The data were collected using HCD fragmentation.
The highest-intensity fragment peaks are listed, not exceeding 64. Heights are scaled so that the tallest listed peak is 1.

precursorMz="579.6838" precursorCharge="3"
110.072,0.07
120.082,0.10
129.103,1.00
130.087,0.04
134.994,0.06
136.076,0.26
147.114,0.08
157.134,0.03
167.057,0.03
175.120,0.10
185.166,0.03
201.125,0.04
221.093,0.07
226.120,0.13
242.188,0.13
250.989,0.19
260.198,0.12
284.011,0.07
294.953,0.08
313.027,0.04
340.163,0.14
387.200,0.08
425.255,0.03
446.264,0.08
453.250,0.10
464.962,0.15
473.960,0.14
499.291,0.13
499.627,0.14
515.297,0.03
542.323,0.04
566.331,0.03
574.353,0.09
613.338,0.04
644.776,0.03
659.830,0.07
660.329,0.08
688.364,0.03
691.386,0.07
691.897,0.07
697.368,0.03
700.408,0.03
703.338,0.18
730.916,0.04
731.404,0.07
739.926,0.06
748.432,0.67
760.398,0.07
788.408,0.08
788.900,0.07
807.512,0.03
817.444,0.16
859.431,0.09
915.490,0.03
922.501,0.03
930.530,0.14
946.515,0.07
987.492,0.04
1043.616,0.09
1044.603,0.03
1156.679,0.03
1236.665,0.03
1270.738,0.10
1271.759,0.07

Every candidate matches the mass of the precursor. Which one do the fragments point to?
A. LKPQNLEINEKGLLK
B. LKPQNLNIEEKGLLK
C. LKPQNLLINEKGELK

The answer is C.

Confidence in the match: very strong, 99%
Peak identities:
mz,ion
129.103,y1-H2O+
748.432,y13++
817.444,y7+
340.163,int. PQN
930.530,y8+
499.627,y13+++ iso1
242.188,b2+
499.291,y13+++
260.198,y2+
453.250,int. PQNL
1270.738,y11+
1043.616,y9+
574.353,y5+
147.114,y1+
446.264,y4+
691.386,y12-NH3++
130.087,y1-NH3+
730.916,b13-NH3++
566.331,int. PQNLL
807.512,b7+